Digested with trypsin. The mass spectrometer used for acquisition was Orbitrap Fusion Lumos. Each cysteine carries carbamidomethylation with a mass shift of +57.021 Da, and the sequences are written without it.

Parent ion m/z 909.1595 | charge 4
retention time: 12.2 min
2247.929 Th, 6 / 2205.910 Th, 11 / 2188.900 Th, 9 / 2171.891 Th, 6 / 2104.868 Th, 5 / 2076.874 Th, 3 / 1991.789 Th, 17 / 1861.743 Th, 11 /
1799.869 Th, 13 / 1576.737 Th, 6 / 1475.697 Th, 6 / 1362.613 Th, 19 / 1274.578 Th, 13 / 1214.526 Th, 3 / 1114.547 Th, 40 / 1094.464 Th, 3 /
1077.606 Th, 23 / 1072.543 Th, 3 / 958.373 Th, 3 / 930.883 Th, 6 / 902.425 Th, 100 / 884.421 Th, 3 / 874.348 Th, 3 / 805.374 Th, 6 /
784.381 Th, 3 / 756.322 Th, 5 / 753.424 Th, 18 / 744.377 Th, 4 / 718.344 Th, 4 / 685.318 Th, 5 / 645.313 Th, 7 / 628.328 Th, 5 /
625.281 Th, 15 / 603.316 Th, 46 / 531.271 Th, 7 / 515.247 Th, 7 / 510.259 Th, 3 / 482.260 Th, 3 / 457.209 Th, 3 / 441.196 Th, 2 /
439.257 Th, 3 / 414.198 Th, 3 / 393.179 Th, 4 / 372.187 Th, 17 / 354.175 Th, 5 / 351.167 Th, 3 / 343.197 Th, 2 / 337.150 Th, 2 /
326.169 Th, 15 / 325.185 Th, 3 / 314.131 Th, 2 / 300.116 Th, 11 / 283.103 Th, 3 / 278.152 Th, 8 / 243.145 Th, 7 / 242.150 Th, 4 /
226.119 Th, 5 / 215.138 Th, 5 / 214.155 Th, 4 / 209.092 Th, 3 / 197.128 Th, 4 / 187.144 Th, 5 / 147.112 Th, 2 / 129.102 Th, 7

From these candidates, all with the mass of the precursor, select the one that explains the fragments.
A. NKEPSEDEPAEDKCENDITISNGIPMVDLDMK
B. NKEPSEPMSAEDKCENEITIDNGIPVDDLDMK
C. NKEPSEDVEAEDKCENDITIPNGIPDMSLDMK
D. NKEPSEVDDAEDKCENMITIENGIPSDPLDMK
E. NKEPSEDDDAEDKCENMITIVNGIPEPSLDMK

Which one? D, NKEPSEVDDAEDKCENMITIENGIPSDPLDMK.

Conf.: 0.99
Marked peaks: 902.425 is y8 | 603.316 is y5 | 372.187 is b3 | 1991.789 is b17 | 625.281 is PSDPLD internal | 326.169 is DPL internal | 300.116 is PSD internal | 2205.910 is b19 | 2188.900 is b19-NH3 | 278.152 is y2 | 243.145 is b2 | 129.102 is y1-H2O | 930.883 is b16++ | 805.374 is y7 | 2104.868 is b18 | 685.318 is b6 | 187.144 is IT-CO internal | 215.138 is IT internal | 354.175 is b3-H2O | 226.119 is b2-NH3 | 718.344 is y6 | 197.128 is IT-H2O internal | 393.179 is y3 | 884.421 is y8-H2O | 414.198 is IENG internal | 1214.526 is b11 | 1094.464 is b19-H2O++ | 784.381 is b7 | 457.209 is PLDM internal | 2076.874 is a18 | 1072.543 is y10 | 351.167 is y6-NH3++ | 147.112 is y1 | 441.196 is b8-H2O++